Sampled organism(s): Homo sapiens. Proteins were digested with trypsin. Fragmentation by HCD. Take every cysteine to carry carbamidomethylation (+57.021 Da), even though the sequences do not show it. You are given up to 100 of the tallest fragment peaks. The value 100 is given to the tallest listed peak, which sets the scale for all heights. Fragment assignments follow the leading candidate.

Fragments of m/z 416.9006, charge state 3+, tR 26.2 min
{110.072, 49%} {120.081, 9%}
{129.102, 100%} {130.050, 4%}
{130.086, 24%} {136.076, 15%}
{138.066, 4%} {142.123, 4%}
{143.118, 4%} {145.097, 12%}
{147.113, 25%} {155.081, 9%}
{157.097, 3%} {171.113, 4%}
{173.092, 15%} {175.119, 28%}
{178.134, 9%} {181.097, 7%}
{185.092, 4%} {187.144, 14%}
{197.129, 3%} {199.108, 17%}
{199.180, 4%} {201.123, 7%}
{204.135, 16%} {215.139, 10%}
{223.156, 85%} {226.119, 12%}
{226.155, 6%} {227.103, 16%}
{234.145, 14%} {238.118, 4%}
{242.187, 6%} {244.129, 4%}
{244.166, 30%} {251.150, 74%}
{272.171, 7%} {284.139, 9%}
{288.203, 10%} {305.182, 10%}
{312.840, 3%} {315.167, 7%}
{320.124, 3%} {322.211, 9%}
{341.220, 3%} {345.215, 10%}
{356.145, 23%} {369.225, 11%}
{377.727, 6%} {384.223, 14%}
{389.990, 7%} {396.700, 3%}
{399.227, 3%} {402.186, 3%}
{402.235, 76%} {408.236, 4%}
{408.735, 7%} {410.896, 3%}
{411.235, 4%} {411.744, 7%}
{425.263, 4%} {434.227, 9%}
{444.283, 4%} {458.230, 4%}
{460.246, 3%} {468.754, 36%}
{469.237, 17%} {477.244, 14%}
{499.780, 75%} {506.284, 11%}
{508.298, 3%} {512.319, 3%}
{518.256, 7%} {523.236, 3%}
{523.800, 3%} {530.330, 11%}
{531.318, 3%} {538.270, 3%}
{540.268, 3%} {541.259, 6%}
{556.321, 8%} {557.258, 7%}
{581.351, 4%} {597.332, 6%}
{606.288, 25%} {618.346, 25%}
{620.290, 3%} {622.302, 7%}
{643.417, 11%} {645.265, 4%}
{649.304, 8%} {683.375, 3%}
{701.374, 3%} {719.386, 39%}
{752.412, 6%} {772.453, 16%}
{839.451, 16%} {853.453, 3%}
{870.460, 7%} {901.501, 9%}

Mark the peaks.
147.113 = y1; 204.135 = y2; 305.182 = y3; 402.235 = y4; 530.330 = y5; 643.417 = y6; 322.211 = y6^2; 772.453 = y7; 901.501 = y8; 499.780 = y9^2; 556.321 = y10^2; 251.150 = b2; 477.244 = b4; 606.288 = b5; 129.102 = y1-H2O; 130.086 = y1-NH3; 384.223 = y4-H2O; 512.319 = y5-H2O; 377.727 = y7-H2O^2; 223.156 = a2; 410.896 = parent-H2O^3; 171.113 = PT-CO internal; 181.097 = PT-H2O internal; 199.108 = PT internal; 226.155 = KP internal; 227.103 = PE internal; 242.187 = LK internal; 356.145 = PEE internal; 110.072 = imm H; 411.235 = parent-H2O^3 M+1

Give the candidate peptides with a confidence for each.
HIPEELKPTGK
Assignment confidence: very strong

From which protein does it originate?
Carbohydrate sulfotransferase 10 (CHST10, O43529), residues 58 to 68.

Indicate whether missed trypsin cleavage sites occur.
No missed cleavages.

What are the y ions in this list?
y1, y2, y3, y4, y5, y6, y7, y8, y9 and y10.